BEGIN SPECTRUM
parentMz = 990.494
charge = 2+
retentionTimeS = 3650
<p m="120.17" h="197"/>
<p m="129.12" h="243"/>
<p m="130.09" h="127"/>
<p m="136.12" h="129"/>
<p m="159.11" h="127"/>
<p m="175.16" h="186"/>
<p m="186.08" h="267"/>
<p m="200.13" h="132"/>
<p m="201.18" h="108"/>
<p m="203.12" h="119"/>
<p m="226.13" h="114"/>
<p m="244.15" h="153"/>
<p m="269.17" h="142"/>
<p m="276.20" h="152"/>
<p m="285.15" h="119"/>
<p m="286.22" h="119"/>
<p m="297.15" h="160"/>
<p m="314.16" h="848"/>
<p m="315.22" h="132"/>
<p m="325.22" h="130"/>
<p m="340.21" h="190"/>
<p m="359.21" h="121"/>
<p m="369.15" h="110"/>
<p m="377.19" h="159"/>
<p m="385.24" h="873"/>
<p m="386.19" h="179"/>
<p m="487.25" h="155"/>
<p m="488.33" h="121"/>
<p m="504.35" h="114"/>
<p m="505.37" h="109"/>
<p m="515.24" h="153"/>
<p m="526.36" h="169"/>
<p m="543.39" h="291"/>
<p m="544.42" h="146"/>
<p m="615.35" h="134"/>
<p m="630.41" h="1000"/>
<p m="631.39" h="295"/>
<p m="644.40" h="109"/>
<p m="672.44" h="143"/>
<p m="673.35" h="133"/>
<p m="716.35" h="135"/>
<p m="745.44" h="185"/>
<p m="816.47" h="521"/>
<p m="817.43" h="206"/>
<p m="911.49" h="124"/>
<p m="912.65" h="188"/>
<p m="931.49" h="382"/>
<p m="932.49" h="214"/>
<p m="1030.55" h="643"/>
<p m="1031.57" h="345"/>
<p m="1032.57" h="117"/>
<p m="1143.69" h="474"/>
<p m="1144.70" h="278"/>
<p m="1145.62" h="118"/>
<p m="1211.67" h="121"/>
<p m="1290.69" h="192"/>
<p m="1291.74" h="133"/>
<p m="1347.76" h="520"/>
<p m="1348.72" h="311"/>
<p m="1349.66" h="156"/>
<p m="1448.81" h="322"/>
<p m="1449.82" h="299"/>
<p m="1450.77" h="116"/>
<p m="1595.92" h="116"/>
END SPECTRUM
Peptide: (+57.02)-AGQAFTGFIVDADSPGITR
Confidence: favoured, 65%
Explained peaks: 175.16 is y(1) | 276.20 is y(2) | 543.39 is y(5) | 630.41 is y(6) | 745.44 is y(7) | 816.47 is y(8) | 931.49 is y(9) | 1030.55 is y(10) | 1143.69 is y(11) | 1290.69 is y(12) | 1347.76 is y(13) | 1448.81 is y(14) | 1595.92 is y(15) | 129.12 is b(1) | 186.08 is b(2) | 314.16 is b(3) | 385.24 is b(4) | 526.36 is y(5)-NH3 | 297.15 is b(3)-NH3 | 515.24 is b(5)-NH3 | 615.35 is b(6)-H2O | 672.44 is b(7)-H2O | 286.22 is a(3) | 504.35 is a(5) | 120.17 is imm. F | 386.19 is b(4)+i | 631.39 is y(6)+i | 817.43 is y(8)+i | 1031.57 is y(10)+i | 1144.70 is y(11)+i | 1291.74 is y(12)+i | 1348.72 is y(13)+i | 1449.82 is y(14)+i

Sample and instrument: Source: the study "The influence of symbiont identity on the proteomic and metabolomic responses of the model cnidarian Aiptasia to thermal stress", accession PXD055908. Organism: Exaiptasia diaphana. Experimental condition: material: host tissue fraction (symbionts removed). Peptides were generated by digestion with trypsin. Mass spectrometer Orbitrap Fusion Lumos, fragmentation HCD. MS2 resolution: low (0.5 m/z tolerance).